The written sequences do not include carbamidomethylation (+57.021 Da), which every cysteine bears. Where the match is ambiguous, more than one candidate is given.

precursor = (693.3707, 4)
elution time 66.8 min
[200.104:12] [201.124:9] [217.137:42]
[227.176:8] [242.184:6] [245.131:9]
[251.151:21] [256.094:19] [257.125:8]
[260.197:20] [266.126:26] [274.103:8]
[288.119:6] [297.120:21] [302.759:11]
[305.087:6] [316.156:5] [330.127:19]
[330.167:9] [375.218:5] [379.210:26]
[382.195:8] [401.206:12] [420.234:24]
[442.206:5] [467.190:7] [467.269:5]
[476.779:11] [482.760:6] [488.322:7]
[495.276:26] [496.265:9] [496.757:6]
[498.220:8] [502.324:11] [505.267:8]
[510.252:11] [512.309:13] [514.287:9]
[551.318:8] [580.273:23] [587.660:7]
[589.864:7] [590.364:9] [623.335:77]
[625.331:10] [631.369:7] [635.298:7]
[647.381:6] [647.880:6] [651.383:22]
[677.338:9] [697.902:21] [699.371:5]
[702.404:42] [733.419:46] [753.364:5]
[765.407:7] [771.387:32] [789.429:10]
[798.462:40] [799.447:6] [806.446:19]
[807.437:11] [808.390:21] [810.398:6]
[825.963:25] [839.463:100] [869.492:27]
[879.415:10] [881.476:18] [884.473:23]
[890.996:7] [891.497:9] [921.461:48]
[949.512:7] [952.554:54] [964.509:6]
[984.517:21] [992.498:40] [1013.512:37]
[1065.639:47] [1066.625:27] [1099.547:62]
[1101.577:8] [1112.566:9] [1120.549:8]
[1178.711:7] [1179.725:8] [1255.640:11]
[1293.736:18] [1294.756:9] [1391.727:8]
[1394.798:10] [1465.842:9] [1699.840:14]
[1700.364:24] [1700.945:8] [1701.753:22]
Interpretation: IMIHQPSGGAQGQATDILIHAEEIIK
Match probability: 0.99
Elemental formula: C121H200N34O38S; Precursor error: +1.9 ppm; Matched intensity: 54%; Order taken from the database: I1-M2, I3-H4, P6-G9, G12-Q13, E23-I24, I25-K26
Assignments:
y7 839.463
b5 623.335
y8 952.554
b9 921.461
y9 1065.639
y13^2 733.419
a2 217.137
y6 702.404
b10 992.498
int HQ 266.126
b4 495.276
int IHQ 379.210
y15^2 825.963
y7^2 420.234
int IH 251.151
y12^2 697.902
y2 260.197
y16-NH3^2 881.476
y11 1293.736
int AQ 200.104
int ATDI 401.206
y8^2 476.779
y4 502.324
int MIHQ 510.252
y12 1394.798
y10^2 13C 590.364
int TDI 330.167
b2 245.131
y13 1465.842
int MIH 382.195
int GAQ 257.125
b11 1120.549
int IL 227.176
y5 631.369
y10 1178.711
int HAEE 467.190
y10^2 589.864
b10^2 496.757
a10 964.509
y11^2 13C 647.880
int ATD 288.119
y11^2 647.381

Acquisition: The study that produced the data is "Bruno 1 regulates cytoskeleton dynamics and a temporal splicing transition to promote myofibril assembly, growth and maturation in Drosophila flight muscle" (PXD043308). Species of origin: Drosophila melanogaster. Experimental condition: material: flight muscle. The sample was digested using trypsin. Precursors were fragmented using HCD; instrument: Q Exactive HF.